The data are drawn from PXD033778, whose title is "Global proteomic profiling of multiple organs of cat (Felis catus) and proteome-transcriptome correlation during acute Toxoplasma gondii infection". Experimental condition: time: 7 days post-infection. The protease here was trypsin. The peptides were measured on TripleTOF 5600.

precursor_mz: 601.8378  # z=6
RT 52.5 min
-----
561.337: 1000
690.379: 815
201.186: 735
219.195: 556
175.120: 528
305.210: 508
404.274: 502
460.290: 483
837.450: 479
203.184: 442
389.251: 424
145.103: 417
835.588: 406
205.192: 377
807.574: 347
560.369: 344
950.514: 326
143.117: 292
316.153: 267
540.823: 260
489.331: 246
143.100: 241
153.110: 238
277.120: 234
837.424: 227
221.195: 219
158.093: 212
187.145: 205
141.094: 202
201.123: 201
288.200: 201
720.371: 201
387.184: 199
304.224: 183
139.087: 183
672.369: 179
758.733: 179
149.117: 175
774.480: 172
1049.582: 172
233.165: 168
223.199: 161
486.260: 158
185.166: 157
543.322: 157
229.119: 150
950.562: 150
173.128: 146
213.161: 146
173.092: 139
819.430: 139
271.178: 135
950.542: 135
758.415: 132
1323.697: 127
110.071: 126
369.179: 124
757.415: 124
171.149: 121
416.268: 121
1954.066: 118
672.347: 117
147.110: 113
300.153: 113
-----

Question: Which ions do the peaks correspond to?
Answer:
ion	m/z
y1 +R	175.120
y2 +L	288.200
y3 +T	389.251
y4 +A	460.290
y5 +T	561.337
y6 +E	690.379
y7 +F	837.450
y8 +L	950.542
y9 +V	1049.582
b1 +(+304.21)-V	404.274
b4(2+) +K(+304.21)ED	540.823
b7(2+) +EDD	720.371
b12(3+)	758.733
y1-NH3	158.093
y2-NH3	271.178
y5-H2O	543.322
y6-H2O	672.369
y7-H2O	819.430
DLA internal	300.153
SDL internal	316.153
SDLA internal	387.184
cleaved tag	305.210

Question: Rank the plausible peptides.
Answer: (+304.21)-VK(+304.21)EDEDDK(+304.21)TVSDLAVVLFETATLR - 99%

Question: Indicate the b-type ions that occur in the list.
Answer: b1, b4, b7 and b12.

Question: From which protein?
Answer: Histidine kinase/HSP90-like ATPase domain-containing protein (HSP90B1, A0ABI7Y6V5), residues 617 to 640.

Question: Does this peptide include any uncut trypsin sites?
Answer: 2: after K2 and K8.

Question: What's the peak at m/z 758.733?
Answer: The peak at m/z 758.733 is b12(3+): the first 12 residues (VKEDEDDKTVSD), charge 3+.